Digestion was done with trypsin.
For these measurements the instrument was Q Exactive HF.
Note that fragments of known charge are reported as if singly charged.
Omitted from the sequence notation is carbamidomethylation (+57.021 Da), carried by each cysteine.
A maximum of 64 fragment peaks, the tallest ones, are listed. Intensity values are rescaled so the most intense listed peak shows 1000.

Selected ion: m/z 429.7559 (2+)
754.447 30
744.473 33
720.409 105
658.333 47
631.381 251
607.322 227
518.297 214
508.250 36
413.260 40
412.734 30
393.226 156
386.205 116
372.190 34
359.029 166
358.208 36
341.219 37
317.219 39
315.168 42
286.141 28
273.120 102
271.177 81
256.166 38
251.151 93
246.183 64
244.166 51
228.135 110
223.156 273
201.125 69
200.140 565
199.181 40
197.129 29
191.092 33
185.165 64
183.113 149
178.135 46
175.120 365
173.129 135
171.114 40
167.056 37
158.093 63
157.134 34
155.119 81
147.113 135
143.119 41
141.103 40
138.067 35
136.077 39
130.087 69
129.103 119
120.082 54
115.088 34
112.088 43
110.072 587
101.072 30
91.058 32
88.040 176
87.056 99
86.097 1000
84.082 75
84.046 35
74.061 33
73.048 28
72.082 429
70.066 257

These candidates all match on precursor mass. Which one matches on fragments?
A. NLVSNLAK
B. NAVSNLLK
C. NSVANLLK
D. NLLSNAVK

The answer is D, NLLSNAVK. Matched ions (b and y): 4 for A, 4 for B, 4 for C and 8 for D.

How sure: 95%
Annotated peaks: {"imm(V)": 72.082, "imm(K-NH3)": 84.082, "imm(L/I)": 86.097, "a1": 87.056, "y1-H2O": 129.103, "y1-NH3": 130.087, "y1": 147.113, "a2": 200.140, "b2": 228.135, "y2": 246.183, "int. SNA": 273.120, "int. LSN": 315.168, "y3": 317.219, "b3": 341.219, "int. SNAV": 372.190, "int. LSNA": 386.205, "y5": 518.297, "y6": 631.381, "y7": 744.473}